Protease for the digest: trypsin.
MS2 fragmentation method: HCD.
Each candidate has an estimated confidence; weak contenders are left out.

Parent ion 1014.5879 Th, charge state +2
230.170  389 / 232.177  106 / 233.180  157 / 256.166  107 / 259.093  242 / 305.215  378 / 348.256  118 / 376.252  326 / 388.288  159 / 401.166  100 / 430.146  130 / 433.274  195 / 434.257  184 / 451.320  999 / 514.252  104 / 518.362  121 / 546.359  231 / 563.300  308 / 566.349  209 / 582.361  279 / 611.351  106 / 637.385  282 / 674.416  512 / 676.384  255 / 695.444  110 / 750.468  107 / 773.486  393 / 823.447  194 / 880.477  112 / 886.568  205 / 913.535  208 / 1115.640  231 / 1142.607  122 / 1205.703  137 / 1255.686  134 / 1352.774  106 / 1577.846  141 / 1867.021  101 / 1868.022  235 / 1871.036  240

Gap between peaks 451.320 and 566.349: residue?
The separation is 115.029, consistent with aspartate (D) at residue mass 115.027.

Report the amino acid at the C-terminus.
K, that is, lysine.

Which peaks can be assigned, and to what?
- tag ion, 305.22
- a1, 348.26
- b1, 376.25
- b2, 433.27
- y1, 451.32
- a3, 518.36
- b3, 546.36
- y2, 566.35
- y3, 637.39
- b4, 674.42
- y4, 750.47
- b5, 773.49
- b6, 886.57
- y5, 913.54
- b8, 1115.64
- y7, 1142.61
- y8, 1255.69
- b12, 1577.85

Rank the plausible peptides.
  (tmtpro)-AGLQVLNDYLADK(tmtpro), 0.99

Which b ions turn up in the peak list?
b1, b2, b3, b4, b5, b6, b8 and b12.

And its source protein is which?
Elongation factor 1-beta (EEF1B2, P24534, Homo sapiens), residues 10 to 22.

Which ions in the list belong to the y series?
y1, y2, y3, y4, y5, y7 and y8.